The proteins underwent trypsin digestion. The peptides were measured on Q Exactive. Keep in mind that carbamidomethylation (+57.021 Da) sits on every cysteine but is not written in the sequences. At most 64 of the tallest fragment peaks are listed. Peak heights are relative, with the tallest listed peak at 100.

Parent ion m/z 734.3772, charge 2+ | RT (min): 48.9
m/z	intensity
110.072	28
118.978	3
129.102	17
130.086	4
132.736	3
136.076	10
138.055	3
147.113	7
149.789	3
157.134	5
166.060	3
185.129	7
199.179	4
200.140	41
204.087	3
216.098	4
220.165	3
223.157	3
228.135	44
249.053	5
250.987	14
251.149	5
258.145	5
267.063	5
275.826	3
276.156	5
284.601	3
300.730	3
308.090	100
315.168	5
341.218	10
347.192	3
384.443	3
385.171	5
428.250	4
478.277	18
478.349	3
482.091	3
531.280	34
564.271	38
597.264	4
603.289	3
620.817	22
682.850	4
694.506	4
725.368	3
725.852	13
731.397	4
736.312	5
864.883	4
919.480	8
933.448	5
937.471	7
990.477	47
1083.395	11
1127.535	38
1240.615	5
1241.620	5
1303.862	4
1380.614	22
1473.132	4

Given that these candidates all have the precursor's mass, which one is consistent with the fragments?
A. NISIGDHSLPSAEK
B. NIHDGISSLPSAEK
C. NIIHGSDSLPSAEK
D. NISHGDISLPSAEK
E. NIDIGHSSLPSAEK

Which one? C, NIIHGSDSLPSAEK. Matches among the b and y ions: 11 for A, 9 for B, 15 for C, 10 for D and 9 for E.

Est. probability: 99%
Assigned peaks:
110.072 → immonium H
129.102 → y1-18
130.086 → y1-17
147.113 → y1
200.140 → a2
223.157 → int(IH-28)
228.135 → b2
251.149 → int(IH)
258.145 → y2-18
276.156 → y2
341.218 → b3
347.192 → y3
385.171 → int(PSAE)
478.277 → b4
531.280 → y5
564.271 → y11^2+
620.817 → y12^2+
725.368 → prec-18^2+
725.852 → prec-17^2+
731.397 → y7
933.448 → y9
937.471 → b9
990.477 → y10
1127.535 → y11
1240.615 → y12
1241.620 → y12 M+1